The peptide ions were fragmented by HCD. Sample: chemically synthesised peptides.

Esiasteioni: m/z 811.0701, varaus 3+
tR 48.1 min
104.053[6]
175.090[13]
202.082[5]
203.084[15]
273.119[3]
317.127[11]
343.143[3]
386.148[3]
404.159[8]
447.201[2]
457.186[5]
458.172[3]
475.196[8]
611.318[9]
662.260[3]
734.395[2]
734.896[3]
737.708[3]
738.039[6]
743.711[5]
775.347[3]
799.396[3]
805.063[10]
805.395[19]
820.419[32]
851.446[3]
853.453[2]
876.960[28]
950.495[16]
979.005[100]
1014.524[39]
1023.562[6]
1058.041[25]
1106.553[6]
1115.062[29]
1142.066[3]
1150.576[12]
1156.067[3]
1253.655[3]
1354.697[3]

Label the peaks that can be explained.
[(104.053, "immonium M"), (175.090, "a2"), (202.082, "internal NS"), (203.084, "b2"), (273.119, "internal ANS"), (317.127, "b3"), (386.148, "b4-H2O"), (404.159, "b4"), (447.201, "a5"), (457.186, "b5-H2O"), (458.172, "b5-NH3"), (475.196, "b5"), (611.318, "y5"), (662.260, "b7-NH3"), (734.395, "y13++"), (734.896, "y13++ isotope"), (743.711, "y21+++"), (775.347, "b8-NH3"), (805.063, "p-H2O+++"), (805.395, "p-NH3+++"), (820.419, "y15++"), (853.453, "y7"), (876.960, "y16++"), (950.495, "y17++"), (979.005, "y18++"), (1014.524, "y19++"), (1023.562, "y9"), (1058.041, "y20++"), (1106.553, "y21-NH3++"), (1115.062, "y21++"), (1142.066, "y22-NH3++"), (1150.576, "y22++"), (1253.655, "y11"), (1354.697, "y12")]

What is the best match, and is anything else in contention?
* MANSAGFLGDLTTEGINKPGFYK	99%